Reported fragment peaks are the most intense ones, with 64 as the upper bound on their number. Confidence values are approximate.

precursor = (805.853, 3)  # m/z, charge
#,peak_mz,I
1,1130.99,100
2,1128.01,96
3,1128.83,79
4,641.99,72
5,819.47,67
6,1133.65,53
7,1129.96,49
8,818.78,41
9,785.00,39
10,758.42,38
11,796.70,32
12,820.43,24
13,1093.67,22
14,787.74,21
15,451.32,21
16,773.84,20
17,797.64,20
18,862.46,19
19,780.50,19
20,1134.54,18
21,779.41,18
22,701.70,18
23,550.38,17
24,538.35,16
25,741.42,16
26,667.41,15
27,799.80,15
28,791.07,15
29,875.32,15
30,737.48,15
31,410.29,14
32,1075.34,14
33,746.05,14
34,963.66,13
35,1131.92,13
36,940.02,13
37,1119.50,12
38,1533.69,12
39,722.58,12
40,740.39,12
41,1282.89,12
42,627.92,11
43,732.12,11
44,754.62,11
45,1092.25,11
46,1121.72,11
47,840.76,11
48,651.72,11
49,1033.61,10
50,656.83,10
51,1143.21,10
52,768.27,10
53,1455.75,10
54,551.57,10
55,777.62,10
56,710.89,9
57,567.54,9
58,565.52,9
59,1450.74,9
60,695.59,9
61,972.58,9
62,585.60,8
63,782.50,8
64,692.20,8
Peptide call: [TMTpro]-K[TMTpro]K[TMTpro]IPQQLESK[TMTpro]
Confidence in the match: 0.99
Also possible: n/a
Mods: a TMTpro tag on the N-terminus, a TMTpro tag on K1, a TMTpro tag on K2 and a TMTpro tag on K10
Molecular formula: C85[13C]28H195N19[15N]8O28
Theoretical neutral mass: 2414.5367 Da
Matched intensity: 24%
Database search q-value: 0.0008
Protein match: Eukaryotic translation initiation factor 5B (EIF5B, O60841)
Ion assignments:
451.32: y1
538.35: y2
567.54: y7^2+
585.60: b2^2+
641.99: b3^2+
667.41: y3
737.48: b1
754.62: b5^2+
780.50: y4
818.78: b6^2+
875.32: b7^2+
940.02: b8^2+
1133.65: y7
1134.54: y7 M+1
1282.89: b3

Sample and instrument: The sample originates from Homo sapiens. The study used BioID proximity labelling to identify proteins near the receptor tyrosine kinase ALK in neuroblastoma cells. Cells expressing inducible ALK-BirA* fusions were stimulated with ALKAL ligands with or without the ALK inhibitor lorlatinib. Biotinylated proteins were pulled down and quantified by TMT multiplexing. The proteins underwent trypsin digestion. Spectra from Orbitrap Fusion Lumos, fragmentation method CID. Fragments were measured at unit resolution, so match them within 0.5 m/z.